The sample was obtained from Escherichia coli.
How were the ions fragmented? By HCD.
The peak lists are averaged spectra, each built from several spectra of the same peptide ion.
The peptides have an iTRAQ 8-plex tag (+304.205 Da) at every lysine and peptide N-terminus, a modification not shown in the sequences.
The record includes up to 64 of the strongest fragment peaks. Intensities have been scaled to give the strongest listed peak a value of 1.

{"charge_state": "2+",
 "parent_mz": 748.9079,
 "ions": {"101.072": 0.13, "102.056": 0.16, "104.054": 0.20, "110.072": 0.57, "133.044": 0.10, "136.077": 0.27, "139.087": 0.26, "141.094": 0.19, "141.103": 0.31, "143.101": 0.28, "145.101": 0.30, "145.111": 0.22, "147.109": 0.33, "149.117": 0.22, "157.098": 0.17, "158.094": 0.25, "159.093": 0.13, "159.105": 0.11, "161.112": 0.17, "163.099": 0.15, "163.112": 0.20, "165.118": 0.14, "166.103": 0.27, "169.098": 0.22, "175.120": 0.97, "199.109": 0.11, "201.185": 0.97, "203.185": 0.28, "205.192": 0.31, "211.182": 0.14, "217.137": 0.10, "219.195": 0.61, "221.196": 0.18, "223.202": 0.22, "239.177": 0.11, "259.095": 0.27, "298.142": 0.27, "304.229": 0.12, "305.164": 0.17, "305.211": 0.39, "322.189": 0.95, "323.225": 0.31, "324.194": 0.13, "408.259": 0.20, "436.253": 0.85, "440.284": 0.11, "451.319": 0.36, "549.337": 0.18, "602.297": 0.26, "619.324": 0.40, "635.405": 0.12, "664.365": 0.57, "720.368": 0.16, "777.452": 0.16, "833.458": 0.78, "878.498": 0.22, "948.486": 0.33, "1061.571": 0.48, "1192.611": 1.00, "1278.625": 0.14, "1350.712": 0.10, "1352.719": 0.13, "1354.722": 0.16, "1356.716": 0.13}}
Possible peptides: {"MLDLTPAEFR": "secure"}
Calculated mass: 1495.8012 Da | Intensity explained: 42% | Backbone bonds with an ion: 7 of 9 | Protein: Transcriptional regulatory protein BaeR (baeR, P69228) | Residues: 158-167 | Taxon: Escherichia coli
Peak annotations:
102.056  imm(E)
104.054  imm(M)
158.094  y1-NH3
175.120  y1
298.142  internal-PAE
305.164  y2-NH3
305.211  intact tag
322.189  y2
408.259  a1
436.253  b1
549.337  b2
602.297  y5-NH3
619.324  y5
664.365  b3
720.368  y6
777.452  b4
833.458  y7
878.498  b5
948.486  y8
1061.571  y9